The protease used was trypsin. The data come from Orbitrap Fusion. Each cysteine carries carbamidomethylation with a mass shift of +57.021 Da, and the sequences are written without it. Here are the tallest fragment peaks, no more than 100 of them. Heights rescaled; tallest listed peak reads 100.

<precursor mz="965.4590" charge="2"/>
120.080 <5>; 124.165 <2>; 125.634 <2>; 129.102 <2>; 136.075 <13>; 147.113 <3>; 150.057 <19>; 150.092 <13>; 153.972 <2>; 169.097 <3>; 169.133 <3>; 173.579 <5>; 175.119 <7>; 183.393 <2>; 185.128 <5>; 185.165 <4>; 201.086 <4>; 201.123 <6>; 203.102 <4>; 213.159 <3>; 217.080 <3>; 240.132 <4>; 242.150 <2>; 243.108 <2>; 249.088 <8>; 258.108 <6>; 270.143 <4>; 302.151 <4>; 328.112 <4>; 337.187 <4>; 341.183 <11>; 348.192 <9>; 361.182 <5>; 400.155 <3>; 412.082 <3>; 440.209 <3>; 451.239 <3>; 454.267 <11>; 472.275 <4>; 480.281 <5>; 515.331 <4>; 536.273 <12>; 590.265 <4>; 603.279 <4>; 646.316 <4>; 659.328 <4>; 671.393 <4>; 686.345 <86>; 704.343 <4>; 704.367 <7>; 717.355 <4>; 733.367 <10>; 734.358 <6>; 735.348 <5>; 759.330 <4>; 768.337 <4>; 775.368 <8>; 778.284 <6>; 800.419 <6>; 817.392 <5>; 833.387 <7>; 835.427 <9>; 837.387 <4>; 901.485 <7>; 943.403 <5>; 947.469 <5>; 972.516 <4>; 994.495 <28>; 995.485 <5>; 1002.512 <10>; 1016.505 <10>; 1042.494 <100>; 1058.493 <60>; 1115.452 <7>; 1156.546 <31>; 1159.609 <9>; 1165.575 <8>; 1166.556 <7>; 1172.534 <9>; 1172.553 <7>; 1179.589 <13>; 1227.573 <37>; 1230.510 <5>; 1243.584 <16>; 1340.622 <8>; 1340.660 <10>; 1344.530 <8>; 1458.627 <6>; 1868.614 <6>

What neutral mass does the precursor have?
1928.903 Da, where the mass equals 2 times (m/z − 1.00728).

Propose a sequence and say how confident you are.
TM[+15.9949]VNQIANPQMPEVGER - confident

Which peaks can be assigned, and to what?
175.119: y1, 249.088: b2, 361.182: y3, 590.265: b5, 686.345: y6, 817.392: y7, 1042.494: y9, 1156.546: y10, 1227.573: y11, 1340.660: y12